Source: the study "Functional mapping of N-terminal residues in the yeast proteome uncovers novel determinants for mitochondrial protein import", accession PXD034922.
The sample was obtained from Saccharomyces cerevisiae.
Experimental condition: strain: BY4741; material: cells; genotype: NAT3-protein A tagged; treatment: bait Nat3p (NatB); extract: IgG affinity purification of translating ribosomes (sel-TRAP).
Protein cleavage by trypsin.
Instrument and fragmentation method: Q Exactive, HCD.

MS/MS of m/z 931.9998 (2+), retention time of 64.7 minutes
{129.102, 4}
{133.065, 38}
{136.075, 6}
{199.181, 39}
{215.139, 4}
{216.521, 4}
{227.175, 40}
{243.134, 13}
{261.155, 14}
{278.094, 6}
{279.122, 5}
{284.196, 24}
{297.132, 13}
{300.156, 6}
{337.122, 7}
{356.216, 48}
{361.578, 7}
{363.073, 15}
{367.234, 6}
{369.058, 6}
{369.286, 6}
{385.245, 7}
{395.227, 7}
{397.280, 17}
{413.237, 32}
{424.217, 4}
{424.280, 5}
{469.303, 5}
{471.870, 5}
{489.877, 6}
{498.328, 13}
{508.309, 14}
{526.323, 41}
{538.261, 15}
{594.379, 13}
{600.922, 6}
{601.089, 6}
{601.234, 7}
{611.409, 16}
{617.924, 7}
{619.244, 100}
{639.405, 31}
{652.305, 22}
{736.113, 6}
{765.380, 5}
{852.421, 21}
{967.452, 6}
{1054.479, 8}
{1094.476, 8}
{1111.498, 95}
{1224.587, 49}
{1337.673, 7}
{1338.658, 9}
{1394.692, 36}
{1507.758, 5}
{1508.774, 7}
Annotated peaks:
mz,ion
261.16,y2+
424.22,y3+
538.26,y4+
652.31,y5+
765.38,y6+
852.42,y7+
967.45,y8+
1054.48,y9+
1111.50,y10+
1224.59,y11+
1337.67,y12+
1394.69,y13+
1507.76,y14+
227.18,b2+
356.22,b3+
469.30,b4+
526.32,b5+
639.41,b6+
129.10,y1-H2O+
1094.48,y10-NH3+
508.31,b5-H2O+
199.18,a2+
498.33,a5+
611.41,a6+
215.14,LE-CO internal
243.13,LE internal
284.20,LGL internal
300.16,ELG internal
397.28,LGLI internal
413.24,LELG internal
136.08,imm Y
1508.77,y14+ 13C
Peptide: ILELGLIGSDSINNYNK (confidence 0.99)
Monoisotopic mass: 1861.9785 Da | Bond coverage: 14 of 16 | From protein: N-terminal acetyltransferase B complex subunit MDM20 (MDM20, Q12387) | Species: Saccharomyces cerevisiae | Residues whose order the peaks leave open: N16-K17